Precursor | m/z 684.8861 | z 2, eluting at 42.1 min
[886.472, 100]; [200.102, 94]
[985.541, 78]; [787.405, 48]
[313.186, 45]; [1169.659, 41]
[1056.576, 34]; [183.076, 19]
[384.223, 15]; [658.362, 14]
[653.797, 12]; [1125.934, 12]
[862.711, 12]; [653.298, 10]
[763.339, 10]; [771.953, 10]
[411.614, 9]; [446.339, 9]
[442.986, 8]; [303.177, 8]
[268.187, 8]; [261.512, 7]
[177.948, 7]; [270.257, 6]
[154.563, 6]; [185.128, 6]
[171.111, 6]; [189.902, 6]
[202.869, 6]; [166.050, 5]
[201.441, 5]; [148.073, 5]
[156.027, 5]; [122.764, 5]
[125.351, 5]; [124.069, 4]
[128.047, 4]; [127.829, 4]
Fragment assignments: {"303.177": "y3", "658.362": "y6", "787.405": "y7", "886.472": "y8", "985.541": "y9", "1056.576": "y10", "1169.659": "y11", "200.102": "b2", "313.186": "b3", "384.223": "b4", "183.076": "b2-17", "171.111": "int. AV", "185.128": "int. LA"}
Match: AQLAVVEVQQGAR (confident, 99%)
Modifications: none
Precursor mass error: +4.0 ppm
Protein's organism: Candidatus Thiodictyon
Neutral mass: 1367.758 Da
Stretches of unproven order: A1-Q2, V8-Q10, G11-R13

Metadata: The sample analysed here came from Candidatus Thiodictyon syntrophicum str. Cad16. The sample: strain: Cad16T; genome: GCA_002813775.1; material: cells from in situ dialysis bag culture; medium: autotrophic Pfennig's medium II; setting: Lake Cadagno chemocline, in situ. Cleavage enzyme: trypsin. Instrument: Q Exactive, HCD.